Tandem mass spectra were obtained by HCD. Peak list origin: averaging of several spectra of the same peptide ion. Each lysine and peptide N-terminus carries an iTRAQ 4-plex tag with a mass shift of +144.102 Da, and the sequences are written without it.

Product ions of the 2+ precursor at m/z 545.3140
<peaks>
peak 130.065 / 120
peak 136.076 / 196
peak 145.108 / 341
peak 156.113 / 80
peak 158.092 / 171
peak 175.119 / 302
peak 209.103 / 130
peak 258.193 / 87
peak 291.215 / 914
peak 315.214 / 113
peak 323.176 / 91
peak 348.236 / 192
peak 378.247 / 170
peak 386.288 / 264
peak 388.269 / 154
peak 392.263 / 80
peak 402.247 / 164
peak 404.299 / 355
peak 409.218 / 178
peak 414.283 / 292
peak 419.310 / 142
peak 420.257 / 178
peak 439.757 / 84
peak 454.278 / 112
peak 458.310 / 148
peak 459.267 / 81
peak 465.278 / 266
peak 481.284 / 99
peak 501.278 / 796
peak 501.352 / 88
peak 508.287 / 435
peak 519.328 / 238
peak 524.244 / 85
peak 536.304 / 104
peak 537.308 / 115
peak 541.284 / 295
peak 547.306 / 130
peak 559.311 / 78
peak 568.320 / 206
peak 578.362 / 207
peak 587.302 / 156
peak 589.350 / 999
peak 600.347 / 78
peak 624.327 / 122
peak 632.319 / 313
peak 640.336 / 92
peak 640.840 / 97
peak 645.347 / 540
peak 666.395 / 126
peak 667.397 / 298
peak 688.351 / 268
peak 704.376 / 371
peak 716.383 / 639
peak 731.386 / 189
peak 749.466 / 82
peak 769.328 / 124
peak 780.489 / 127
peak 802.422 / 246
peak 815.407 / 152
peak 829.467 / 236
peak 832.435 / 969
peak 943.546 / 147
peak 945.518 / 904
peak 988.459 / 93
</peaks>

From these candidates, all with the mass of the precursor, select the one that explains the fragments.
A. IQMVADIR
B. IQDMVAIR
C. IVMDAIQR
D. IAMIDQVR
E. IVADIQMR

IQDMVAIR, choice B.

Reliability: 0.99
Explained peaks:
| m/z | ion |
|---|---|
| 175.119 | y1 |
| 458.310 | y4 |
| 589.350 | y5 |
| 704.376 | y6 |
| 832.435 | y7 |
| 258.193 | b1 |
| 501.278 | b3 |
| 632.319 | b4 |
| 731.386 | b5 |
| 802.422 | b6 |
| 158.092 | y1-NH3 |
| 815.407 | y7-NH3 |
| 536.304 | prec-H2O++ |
| 145.108 | cleaved tag |